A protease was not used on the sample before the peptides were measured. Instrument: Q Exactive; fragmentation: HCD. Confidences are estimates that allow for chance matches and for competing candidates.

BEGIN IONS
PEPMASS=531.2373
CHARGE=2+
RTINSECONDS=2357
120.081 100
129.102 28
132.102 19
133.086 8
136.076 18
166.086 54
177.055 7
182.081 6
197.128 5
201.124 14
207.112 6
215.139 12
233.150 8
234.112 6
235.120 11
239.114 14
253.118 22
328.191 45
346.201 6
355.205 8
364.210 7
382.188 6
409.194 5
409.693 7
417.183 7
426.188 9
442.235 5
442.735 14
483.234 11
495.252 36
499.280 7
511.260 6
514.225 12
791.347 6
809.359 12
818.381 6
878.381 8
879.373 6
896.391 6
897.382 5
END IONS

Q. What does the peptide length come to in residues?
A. It has 9 residues.

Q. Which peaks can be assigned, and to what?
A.
ion	m/z
y1 +F	166.086
y2 +S	253.118
b3 +FPH	382.188
b4 +T	483.234
b7 +PDN	809.359
b8 +S	896.391
y8-NH3	897.382
b7-H2O	791.347
b8-H2O	878.381
internal-PH	235.120
internal-HT	239.114
F immonium	120.081

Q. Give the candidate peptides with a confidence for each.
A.
1) FPHTPDNSF (confidence 0.98)

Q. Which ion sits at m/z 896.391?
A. Peak m/z 896.391 -> b8: the first 8 residues (FPHTPDNS), charge 1+.

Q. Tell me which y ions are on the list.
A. y1 and y2.

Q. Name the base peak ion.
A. The peak at m/z 120.081 belongs to F immonium, i.e. the immonium ion of phenylalanine.